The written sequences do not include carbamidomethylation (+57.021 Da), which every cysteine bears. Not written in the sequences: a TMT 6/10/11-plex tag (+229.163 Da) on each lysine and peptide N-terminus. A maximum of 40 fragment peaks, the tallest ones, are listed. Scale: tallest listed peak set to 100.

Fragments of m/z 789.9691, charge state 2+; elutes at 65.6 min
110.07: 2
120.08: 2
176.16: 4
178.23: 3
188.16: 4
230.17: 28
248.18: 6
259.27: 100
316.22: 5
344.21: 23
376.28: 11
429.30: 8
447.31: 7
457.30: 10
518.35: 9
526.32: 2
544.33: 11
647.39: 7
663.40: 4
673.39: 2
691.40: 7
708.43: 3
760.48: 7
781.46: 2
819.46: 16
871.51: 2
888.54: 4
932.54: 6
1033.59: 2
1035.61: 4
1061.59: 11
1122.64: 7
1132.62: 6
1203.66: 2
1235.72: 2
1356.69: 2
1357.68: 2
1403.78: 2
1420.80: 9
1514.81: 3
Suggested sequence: NISFQLEAAK 0.99
Modified residues: only the fixed ones | Chemical formula: C66[13C]8H121N15[15N]2O20 | Protein's organism: Bacillus subtilis | Precursor neutral mass: 1577.924 Da | Residues the ladder does not order: none
Matched peaks:
376.28: y1
447.31: y2
518.35: y3
647.39: y4
760.48: y5
888.54: y6
1035.61: y7
1122.64: y8
1235.72: y9
344.21: b1
457.30: b2
544.33: b3
691.40: b4
819.46: b5
932.54: b6
1061.59: b7
1132.62: b8
1203.66: b9
871.51: y6-NH3
526.32: b3-H2O
673.39: b4-H2O
316.22: a1
429.30: a2
663.40: a4
1033.59: a7
781.46: p-NH3²⁺
120.08: F immonium
230.17: whole tag

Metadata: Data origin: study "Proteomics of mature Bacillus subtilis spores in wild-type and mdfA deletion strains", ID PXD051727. Sample from Bacillus subtilis PY79. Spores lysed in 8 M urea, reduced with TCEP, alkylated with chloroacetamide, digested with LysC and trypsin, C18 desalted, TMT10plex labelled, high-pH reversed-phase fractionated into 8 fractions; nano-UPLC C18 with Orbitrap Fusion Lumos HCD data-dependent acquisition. Recorded for this sample: strain: PY79; material: mature spores; extract: high pH reversed-phase peptide fraction; fraction: 6. Digested with trypsin.